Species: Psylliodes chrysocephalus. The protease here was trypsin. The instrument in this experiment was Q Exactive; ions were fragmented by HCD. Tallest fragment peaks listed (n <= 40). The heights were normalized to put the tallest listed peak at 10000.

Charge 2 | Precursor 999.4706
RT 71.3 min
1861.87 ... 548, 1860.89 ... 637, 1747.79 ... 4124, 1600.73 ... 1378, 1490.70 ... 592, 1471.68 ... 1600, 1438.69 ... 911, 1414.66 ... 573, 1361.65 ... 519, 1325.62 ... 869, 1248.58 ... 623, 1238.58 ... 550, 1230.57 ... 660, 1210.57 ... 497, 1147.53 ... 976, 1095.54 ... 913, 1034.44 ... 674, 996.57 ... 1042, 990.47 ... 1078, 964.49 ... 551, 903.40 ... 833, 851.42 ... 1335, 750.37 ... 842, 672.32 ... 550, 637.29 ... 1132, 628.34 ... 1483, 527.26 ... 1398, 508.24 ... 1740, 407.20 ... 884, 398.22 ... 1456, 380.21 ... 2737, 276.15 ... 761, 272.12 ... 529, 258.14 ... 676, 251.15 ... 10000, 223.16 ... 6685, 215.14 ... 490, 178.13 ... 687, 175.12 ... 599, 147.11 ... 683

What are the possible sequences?
* HLFEGGFDMLTLETMEK - 99%

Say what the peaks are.
  147.11 y1
  215.14 internal-LT
  223.16 a2
  251.15 b2
  258.14 y2-H2O
  276.15 y2
  380.21 b3-H2O
  398.22 b3
  407.20 y3
  508.24 y4
  527.26 b4
  637.29 y5
  672.32 b12-H2O++
  750.37 y6
  851.42 y7
  903.40 b8
  964.49 y8
  990.47 parent-H2O++
  1034.44 b9
  1095.54 y9
  1147.53 b10
  1210.57 y10
  1230.57 b11-H2O
  1248.58 b11
  1361.65 b12
  1414.66 y12
  1471.68 y13
  1490.70 b13
  1600.73 y14
  1747.79 y15
  1860.89 y16

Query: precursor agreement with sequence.
The m/z should be 999.4710 in theory, so the error is -0.4 ppm.

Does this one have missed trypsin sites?
No missed sites.

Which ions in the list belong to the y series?
y1, y2, y3, y4, y5, y6, y7, y8, y9, y10, y12, y13, y14, y15 and y16.

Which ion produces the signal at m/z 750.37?
That peak, m/z 750.37, is y6: the last 6 residues (LETMEK), charge 1+.